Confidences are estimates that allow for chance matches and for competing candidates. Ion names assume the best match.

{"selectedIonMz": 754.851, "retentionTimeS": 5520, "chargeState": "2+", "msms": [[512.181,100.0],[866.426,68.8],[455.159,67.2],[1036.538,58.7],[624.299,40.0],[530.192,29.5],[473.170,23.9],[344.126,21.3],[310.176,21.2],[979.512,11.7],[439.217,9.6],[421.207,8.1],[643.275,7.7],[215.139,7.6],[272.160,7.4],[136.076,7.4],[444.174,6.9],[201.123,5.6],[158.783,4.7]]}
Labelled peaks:
136.076 Y immonium
215.139 int. IT
272.160 int. ITG
310.176 y2
344.126 a3
421.207 y3-H2O
439.217 y3
444.174 int. EGQE
455.159 b4-H2O
473.170 b4
512.181 b5-H2O
530.192 b5
624.299 y5
643.275 b6
866.426 y7
979.512 y8
1036.538 y9
Proposed peptide: C(+39.99)DITGLIEGQEYK - 0.70
Neutral mass: 1507.687 Da

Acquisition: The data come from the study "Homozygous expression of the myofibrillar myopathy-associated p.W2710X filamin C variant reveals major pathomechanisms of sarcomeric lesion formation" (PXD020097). Sample: Mus musculus. The sample: material: soleus muscle fiber sarcoplasm, laser-microdissected; extract: tryptic digest. The sample was digested using trypsin. MS instrument: Q Exactive.